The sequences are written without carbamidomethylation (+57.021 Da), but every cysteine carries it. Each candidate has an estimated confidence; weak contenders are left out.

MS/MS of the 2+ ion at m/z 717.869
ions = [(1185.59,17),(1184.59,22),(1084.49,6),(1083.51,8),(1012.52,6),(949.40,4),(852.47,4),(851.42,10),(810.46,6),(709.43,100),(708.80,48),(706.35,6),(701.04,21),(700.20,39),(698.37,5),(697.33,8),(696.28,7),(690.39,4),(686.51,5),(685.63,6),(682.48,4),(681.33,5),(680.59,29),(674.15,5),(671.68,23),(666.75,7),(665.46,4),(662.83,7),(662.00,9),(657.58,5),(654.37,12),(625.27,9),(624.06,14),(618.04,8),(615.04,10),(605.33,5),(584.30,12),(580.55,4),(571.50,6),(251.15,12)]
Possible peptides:
1. LHTASDLLGNHSLG, very strong
PTMs: none | Calculated monoisotopic mass: 1433.7263 Da | Share of listed intensity explained: 40% | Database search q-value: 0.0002 | Neutral mass: 1433.723 Da | Termini: one end was not made by the enzyme | Order not fixed by the main ion series: L1-H2, S5-D6, G9-S12
Peak annotations:
251.15,b2
584.30,y6
624.06,b12^2
625.27,b6
680.59,b13^2
697.33,y7
708.80,p-18^2
810.46,y8
851.42,b8
852.47,b8 M+1
1012.52,y10
1083.51,y11
1084.49,y11 M+1
1184.59,y12
1185.59,y12 M+1

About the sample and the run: Sample details: run type: standard; material: synthetic tryptic peptide pool. Fragmentation: CID; instrument: Orbitrap Fusion ETD. The fragment scans are low resolution (about ±0.5 m/z). These are synthetic peptides, not a digest.